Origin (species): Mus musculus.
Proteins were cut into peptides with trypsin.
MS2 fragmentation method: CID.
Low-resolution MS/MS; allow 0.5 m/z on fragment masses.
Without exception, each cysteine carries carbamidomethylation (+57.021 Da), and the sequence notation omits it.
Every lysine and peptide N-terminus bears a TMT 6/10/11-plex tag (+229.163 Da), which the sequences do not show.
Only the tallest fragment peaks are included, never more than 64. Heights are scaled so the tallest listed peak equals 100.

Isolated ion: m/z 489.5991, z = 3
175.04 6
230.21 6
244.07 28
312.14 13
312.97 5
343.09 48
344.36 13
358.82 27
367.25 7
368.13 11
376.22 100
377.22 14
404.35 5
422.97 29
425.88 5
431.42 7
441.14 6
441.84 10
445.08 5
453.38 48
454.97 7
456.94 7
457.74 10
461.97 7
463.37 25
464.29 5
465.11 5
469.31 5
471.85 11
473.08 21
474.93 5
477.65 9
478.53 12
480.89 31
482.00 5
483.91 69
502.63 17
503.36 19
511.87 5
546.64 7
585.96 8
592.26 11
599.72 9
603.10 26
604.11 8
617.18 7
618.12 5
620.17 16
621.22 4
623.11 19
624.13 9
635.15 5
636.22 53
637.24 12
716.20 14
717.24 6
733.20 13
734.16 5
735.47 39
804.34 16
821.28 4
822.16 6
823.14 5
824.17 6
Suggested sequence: GSGWVQCSK, probability 99%
Theoretical neutral mass: 1465.7753 Da
Precursor error: +0.1 ppm
Explained intensity: 37%
Bond coverage: 5 of 8
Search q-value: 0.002
Taxon: Mus musculus
Observed mass: 1465.775 Da
Residues whose order the peaks leave open: G1-W4
Peak identities: 312.14 y3++; 358.82 b5++; 376.22 y1; 377.22 y1 13C; 422.97 b6++; 425.88 y5++; 463.37 y2; 464.29 y2 13C; 483.91 prec-H2O+++; 502.63 b7++; 617.18 b4; 623.11 y3; 624.13 y3 13C; 716.20 b5; 717.24 b5 13C